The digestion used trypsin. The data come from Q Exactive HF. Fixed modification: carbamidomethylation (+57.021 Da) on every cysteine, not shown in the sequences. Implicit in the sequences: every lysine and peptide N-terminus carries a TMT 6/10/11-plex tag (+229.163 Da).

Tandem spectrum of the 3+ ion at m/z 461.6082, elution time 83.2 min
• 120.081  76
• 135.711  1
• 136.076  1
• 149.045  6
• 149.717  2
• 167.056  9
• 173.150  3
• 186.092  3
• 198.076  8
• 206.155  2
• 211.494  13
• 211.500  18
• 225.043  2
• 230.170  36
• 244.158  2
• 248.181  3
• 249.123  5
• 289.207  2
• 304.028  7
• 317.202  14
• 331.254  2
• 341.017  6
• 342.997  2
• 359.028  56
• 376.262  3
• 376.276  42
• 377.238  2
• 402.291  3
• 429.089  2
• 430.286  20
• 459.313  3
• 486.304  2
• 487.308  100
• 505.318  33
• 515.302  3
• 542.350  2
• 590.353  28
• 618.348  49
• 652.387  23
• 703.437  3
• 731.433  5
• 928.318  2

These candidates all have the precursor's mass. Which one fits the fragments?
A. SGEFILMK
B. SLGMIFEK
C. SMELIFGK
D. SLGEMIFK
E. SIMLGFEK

B fits best.

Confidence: confident
Peak assignments: 120.081: immonium F, 230.170: tag ion, 244.158: y2-H2O++, 289.207: a1, 317.202: b1, 376.276: y1, 402.291: a2, 430.286: b2, 459.313: a3, 487.308: b3, 505.318: y2, 590.353: a4, 618.348: b4, 652.387: y3, 703.437: a5, 731.433: b5